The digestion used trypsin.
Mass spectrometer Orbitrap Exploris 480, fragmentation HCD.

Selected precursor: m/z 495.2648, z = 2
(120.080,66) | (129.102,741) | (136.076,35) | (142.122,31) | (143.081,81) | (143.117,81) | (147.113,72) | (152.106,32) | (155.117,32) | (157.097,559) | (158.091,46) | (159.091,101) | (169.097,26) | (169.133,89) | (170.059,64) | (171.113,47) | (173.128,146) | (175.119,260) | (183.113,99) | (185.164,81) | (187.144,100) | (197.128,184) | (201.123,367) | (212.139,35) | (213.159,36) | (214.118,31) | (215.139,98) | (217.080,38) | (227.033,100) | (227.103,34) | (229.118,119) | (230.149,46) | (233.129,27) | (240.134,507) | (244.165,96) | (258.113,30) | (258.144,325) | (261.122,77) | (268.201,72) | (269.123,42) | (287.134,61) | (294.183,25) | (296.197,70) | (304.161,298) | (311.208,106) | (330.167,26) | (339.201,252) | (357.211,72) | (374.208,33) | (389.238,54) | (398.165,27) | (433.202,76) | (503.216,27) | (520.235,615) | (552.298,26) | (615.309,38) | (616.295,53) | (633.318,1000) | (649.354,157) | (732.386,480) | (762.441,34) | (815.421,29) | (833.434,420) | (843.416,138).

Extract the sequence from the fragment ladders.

The uncharged mass of the precursor at m/z 495.2648 (2+) is 988.515 Da.

y series, read from the C-terminus, beginning at water plus a proton (19.018):
y1 175.119: +156.101 = R
y2 304.161: +129.042 = E
y3 433.202: +129.041 = E
y4 520.235: +87.033 = S
y5 633.318: +113.083 = L/I
y6 732.386: +99.068 = V
y7 833.434: +101.048 = T
Last y ion to whole peptide (MH+): 156.09 = a gap that could be R, or G + V

The b ions, taken from the N-terminus, build up from a proton (1.007):
b? 157.097: +156.090 = a gap that could be R, or G + V
b? 258.144: +101.047 = T
b? 357.211: +99.067 = V

The steps fix {156.090}TVLSEER, where a mass stands for residues that they leave open. Each L may be isoleucine.

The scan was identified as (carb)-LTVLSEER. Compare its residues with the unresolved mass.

156.090 = (carb)-L (calculated 156.090)
The peptide's calculated mass is 988.519 Da.

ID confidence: fairly high, 90%
Ion assignments: a1 at 129.10, b1 at 157.10, y1-NH3 at 158.09, internal TV-CO at 173.13, y1 at 175.12, internal TV-H2O at 183.11, internal VL-CO at 185.16, internal TV at 201.12, internal VL at 213.16, internal SE at 217.08, a2 at 230.15, b2-H2O at 240.13, b2 at 258.14, y2-NH3 at 287.13, y2 at 304.16, internal LSE at 330.17, b3-H2O at 339.20, b3 at 357.21, y3 at 433.20, y4 at 520.24, y5-H2O at 615.31, y5-NH3 at 616.30, y5 at 633.32, y6 at 732.39, y7 at 833.43